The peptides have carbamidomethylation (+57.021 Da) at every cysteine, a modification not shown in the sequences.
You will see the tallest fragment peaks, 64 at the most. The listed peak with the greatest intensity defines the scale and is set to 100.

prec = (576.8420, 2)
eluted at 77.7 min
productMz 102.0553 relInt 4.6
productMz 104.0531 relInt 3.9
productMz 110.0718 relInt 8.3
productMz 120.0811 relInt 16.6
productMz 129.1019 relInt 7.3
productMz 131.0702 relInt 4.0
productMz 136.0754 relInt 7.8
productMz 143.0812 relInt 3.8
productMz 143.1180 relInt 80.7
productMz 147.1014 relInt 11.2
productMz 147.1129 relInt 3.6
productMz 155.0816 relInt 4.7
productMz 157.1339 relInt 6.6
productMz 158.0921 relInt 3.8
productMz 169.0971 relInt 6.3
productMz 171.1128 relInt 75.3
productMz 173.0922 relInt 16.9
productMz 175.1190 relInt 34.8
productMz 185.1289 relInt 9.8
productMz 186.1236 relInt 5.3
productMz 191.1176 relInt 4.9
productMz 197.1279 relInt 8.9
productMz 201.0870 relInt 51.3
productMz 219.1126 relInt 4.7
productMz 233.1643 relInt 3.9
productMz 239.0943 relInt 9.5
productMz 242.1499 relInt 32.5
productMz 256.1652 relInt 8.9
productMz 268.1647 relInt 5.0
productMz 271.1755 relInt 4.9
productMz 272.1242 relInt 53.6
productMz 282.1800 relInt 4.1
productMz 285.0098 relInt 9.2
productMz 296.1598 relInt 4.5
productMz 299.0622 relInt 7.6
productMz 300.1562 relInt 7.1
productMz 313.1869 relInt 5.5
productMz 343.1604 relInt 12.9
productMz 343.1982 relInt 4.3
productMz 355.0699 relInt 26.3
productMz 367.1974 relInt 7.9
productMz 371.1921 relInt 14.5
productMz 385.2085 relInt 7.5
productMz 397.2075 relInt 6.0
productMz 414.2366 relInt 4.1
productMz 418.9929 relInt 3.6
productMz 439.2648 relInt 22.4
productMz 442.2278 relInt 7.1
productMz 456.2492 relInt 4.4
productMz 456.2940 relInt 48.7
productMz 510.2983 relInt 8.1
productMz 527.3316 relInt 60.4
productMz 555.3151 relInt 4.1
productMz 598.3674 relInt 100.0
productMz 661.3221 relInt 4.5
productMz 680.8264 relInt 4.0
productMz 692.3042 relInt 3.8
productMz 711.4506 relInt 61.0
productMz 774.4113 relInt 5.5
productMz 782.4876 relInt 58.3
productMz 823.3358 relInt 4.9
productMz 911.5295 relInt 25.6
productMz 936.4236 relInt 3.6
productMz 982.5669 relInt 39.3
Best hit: AVAEALAAPALR
Confidence: very strong
Lower-ranked matches: none close
Calculated monoisotopic mass: 1151.6663 Da
Mass error: +2.8 ppm
Bonds covered: 8 of 11
Organism: Chlamydomonas reinhardtii
Stretches of unproven order: A1-V2, P9-L11
Peak identities: 102.06 is immonium E; 143.08 is AA internal; 143.12 is a2; 157.13 is AL-CO internal; 158.09 is y1-NH3; 169.10 is AP internal; 171.11 is b2; 173.09 is AE-CO internal; 175.12 is y1; 185.13 is AL internal; 201.09 is AE internal; 242.15 is b3; 256.17 is ALA internal; 271.18 is y2-NH3; 272.12 is AEA internal; 282.18 is PAL internal; 300.16 is VAE internal; 343.20 is a4; 371.19 is b4; 385.21 is AEAL internal; 414.24 is a5; 439.26 is y4-NH3; 442.23 is b5; 456.29 is y4; 510.30 is y5-NH3; 527.33 is y5; 555.32 is b6; 598.37 is y6; 711.45 is y7; 782.49 is y8; 911.53 is y9; 982.57 is y10

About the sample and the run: Species: Chlamydomonas reinhardtii. Conditions of this sample: strain: 21gr (CC-1690, mt+); genotype: wild type; material: cilia. Cleaved with trypsin. Fragmentation by HCD; spectra measured on Q Exactive HF.